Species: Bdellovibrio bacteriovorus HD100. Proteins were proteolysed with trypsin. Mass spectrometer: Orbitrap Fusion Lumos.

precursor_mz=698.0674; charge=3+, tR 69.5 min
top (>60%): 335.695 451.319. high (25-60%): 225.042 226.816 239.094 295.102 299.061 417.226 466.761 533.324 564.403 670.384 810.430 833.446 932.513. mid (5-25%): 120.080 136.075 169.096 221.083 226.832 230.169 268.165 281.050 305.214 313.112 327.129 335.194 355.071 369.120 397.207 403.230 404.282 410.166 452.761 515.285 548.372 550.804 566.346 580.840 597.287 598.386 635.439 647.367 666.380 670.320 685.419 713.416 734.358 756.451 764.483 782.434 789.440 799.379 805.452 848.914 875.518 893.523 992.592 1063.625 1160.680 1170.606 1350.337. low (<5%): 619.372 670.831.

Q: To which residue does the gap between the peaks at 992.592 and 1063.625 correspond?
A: The two peaks differ by 71.033; this matches alanine (A), residue mass 71.037.

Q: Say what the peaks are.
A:
136.075  Imm-Y
169.096  int. PA
268.165  int. VPA
305.214  whole tag
335.695  b3++
397.207  int. PAVE
404.282  b1
417.226  b4++
451.319  y1
466.761  b5++
515.285  b6++
533.324  b2
550.804  b7++
564.403  y2
580.840  y8++
597.287  int. PAVEEA
635.439  y3
670.384  b3
764.483  y4
805.452  a4
833.446  b4
875.518  y5-H2O
893.523  y5
932.513  b5
992.592  y6
1063.625  y7
1160.680  y8

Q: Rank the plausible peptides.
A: [TMTpro]-VEHYVPAVEEAIK[TMTpro], 0.99

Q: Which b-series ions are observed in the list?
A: b1, b2, b3, b4, b5, b6 and b7.

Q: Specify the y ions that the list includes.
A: y1, y2, y3, y4, y5, y6, y7 and y8.

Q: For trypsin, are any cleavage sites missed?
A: Missed cleavages: none.

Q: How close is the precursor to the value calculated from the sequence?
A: That is an error of -2.8 ppm, since the calculated m/z is 698.0693.